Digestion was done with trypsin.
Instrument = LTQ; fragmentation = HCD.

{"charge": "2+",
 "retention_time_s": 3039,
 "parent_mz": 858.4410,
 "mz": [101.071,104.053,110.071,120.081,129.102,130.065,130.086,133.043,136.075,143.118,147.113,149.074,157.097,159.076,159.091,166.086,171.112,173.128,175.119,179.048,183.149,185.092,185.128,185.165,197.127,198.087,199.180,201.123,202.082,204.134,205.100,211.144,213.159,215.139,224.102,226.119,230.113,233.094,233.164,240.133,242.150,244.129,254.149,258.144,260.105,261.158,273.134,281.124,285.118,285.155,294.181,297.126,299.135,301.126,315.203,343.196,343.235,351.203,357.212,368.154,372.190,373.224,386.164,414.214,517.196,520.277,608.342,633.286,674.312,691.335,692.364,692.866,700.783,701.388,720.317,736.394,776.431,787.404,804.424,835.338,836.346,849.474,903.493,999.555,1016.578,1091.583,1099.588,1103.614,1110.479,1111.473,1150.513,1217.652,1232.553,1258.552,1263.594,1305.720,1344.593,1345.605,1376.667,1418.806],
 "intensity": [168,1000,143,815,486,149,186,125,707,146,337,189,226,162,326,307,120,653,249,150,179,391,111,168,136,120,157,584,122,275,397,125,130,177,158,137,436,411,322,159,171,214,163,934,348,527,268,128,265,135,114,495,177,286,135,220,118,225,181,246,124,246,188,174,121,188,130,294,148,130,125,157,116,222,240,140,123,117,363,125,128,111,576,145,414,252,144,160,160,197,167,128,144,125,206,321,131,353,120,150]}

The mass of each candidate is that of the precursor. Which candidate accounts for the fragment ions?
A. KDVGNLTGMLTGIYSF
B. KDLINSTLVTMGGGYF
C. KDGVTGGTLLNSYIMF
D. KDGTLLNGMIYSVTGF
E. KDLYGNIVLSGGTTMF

Answer: E
Ion types: b and y; matched: 3 for A, 4 for B, 3 for C, 2 for D and 11 for E.

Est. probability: 0.99
Annotation: imm M (104.053), imm F (120.081), imm Y (136.075), y1 (166.086), internal SGG (202.082), b2-H2O (226.119), internal LSG-H2O (240.133), b2 (244.129), internal LSG (258.144), internal GNI (285.155), y2 (297.126), b3 (357.212), b4 (520.277), b6-NH3 (674.312), b6 (691.335), a7 (776.431), b7-NH3 (787.404), b7 (804.424), b8 (903.493), b9-NH3 (999.555), b9 (1016.578), b10 (1103.614), b12 (1217.652)